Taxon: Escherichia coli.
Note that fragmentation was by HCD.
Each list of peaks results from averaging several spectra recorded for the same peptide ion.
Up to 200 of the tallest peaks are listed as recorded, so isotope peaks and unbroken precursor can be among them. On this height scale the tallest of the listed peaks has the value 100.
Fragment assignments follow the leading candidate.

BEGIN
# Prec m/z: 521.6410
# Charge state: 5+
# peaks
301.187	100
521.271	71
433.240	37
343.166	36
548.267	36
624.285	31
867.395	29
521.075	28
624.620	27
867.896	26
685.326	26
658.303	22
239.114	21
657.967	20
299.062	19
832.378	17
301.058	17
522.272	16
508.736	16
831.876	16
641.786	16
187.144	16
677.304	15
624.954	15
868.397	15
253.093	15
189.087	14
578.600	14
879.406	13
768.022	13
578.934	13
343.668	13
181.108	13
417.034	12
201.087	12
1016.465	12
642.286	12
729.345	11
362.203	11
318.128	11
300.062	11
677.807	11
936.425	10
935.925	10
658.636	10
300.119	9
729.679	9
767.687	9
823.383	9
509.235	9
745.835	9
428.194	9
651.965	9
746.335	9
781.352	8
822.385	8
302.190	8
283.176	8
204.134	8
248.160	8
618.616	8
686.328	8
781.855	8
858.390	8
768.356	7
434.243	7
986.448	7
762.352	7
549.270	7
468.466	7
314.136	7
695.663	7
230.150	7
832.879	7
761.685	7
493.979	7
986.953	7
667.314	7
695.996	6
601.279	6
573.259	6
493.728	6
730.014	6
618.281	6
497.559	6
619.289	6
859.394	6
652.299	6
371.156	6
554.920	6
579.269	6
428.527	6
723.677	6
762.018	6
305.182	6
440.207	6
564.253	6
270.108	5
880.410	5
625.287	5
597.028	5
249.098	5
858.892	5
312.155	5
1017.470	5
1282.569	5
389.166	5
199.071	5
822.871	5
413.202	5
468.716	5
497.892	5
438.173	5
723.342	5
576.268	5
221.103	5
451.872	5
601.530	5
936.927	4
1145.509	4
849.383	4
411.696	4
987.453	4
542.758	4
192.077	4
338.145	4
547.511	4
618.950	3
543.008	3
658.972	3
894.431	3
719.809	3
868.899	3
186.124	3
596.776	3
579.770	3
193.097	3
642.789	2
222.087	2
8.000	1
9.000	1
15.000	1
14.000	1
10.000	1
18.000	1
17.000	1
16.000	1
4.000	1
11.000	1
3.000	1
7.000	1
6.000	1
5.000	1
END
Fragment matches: 433.240 = y5, 343.166 = y7^2, 548.267 = y6, 624.285 = y18^3, 867.395 = y17^2, 624.620 = y18^3 iso1, 867.896 = y17^2 iso1, 685.326 = y7, 658.303 = y19^3 iso1, 239.114 = internal TH, 657.967 = y19^3, 832.378 = y16^2 iso1, 508.736 = y10^2, 831.876 = y16^2, 641.786 = y12^2, 677.304 = y13^2, 624.954 = y18^3 iso2, 868.397 = y17^2 iso2, 253.093 = internal HD, 578.600 = y17^3, 879.406 = y9, 768.022 = y22^3 iso1, 578.934 = y17^3 iso1, 343.668 = y7^2 iso1, 1016.465 = y10, 642.286 = y12^2 iso1, 729.345 = y21^3, 362.203 = y4, 318.128 = internal TDT, 677.807 = y13^2 iso1, 936.425 = y18^2 iso1, 935.925 = y18^2, 658.636 = y19^3 iso2, 300.119 = internal TDT-18, 729.679 = y21^3 iso1, 767.687 = y22^3, 823.383 = y16-18^2 iso1, 509.235 = y10^2 iso1, 745.835 = y14^2, 428.194 = y12^3, 746.335 = y14^2 iso1, 781.352 = y15^2, 822.385 = y8, 248.160 = y2, 686.328 = y7 iso1, 781.855 = y15^2 iso1, 858.390 = y17-18^2, 768.356 = y22^3 iso2, 434.243 = y5 iso1, 986.448 = y19^2, 549.270 = y6 iso1, 695.663 = y20^3, 230.150 = y2-18, 832.879 = y16^2 iso2, 986.953 = y19^2 iso1, 667.314 = y7-18, 695.996 = y20^3 iso1, 573.259 = y11^2, 730.014 = y21^3 iso2, 497.559 = y14^3, 859.394 = y17-18^2 iso2, 554.920 = y16^3, 579.269 = y17^3 iso2, 428.527 = y12^3 iso1, 305.182 = y3, 440.207 = y9^2, 564.253 = y11-18^2, 880.410 = y9 iso1, 625.287 = y18^3 iso3, 858.892 = y17-18^2 iso1, 1017.470 = y10 iso1, 1282.569 = y12, 389.166 = internal ATDT, 822.871 = y16-18^2, 497.892 = y14^3 iso1, 221.103 = internal TH-18, 451.872 = y13^3, 936.927 = y18^2 iso2, 1145.509 = y11, 411.696 = y8^2, 987.453 = y19^2 iso2, 338.145 = internal AHE, 658.972 = y19^3 iso3, 868.899 = y17^2 iso3, 642.789 = y12^2 iso2
Rank 1: MATDTLTHATAHAHEHGHHDAGGTK
Confidence: almost certain, 99%
Molecular formula: C107H162N38O37S
Calculated mass: 2603.1684 Da
Bond coverage: 21 of 24
Taxon: Escherichia coli
Residues whose order the peaks leave open: M1-T3, T24-K25